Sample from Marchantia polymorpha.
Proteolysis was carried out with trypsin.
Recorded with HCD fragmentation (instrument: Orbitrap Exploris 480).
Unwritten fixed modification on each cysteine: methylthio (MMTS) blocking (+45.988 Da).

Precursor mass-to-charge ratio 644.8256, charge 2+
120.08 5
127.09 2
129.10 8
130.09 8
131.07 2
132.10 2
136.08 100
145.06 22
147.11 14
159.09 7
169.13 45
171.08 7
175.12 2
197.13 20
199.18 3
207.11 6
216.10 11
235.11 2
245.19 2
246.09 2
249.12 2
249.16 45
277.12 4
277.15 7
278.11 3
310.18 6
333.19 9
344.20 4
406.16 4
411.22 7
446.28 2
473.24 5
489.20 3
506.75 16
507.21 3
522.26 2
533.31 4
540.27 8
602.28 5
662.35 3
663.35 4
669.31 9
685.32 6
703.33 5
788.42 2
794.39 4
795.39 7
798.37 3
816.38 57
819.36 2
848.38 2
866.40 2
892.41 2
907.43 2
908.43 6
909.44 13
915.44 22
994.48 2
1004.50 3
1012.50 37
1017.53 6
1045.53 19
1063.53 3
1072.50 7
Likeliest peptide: YLPVFEETYK
Certainty: confident
Precursor error: -1.6 ppm | Intensity explained: 71% | Order taken from the database: Y1-L2
Peak annotations:
m/z 120.08: imm. F
m/z 129.10: y1-H2O
m/z 130.09: y1-NH3
m/z 136.08: imm. Y
m/z 147.11: y1
m/z 169.13: int. PV-CO
m/z 197.13: int. PV
m/z 249.12: int. FE-CO
m/z 249.16: a2
m/z 277.12: int. FE
m/z 277.15: b2
m/z 310.18: y2
m/z 344.20: int. PVF
m/z 406.16: int. FEE
m/z 411.22: y3
m/z 473.24: int. PVFE
m/z 506.75: y8^2+
m/z 507.21: int. FEET
m/z 522.26: y4-H2O
m/z 540.27: y4
m/z 602.28: int. PVFEE
m/z 669.31: y5
m/z 703.33: int. PVFEET
m/z 798.37: y6-H2O
m/z 816.38: y6
m/z 915.44: y7
m/z 994.48: y8-H2O
m/z 1012.50: y8
Further peaks fit a co-eluting peptide: SGAYNMESLWK [z=2] - b2 145.06, b3 216.10, y2 333.19, y3 446.28, y4 533.31, y5 662.35, y7 907.43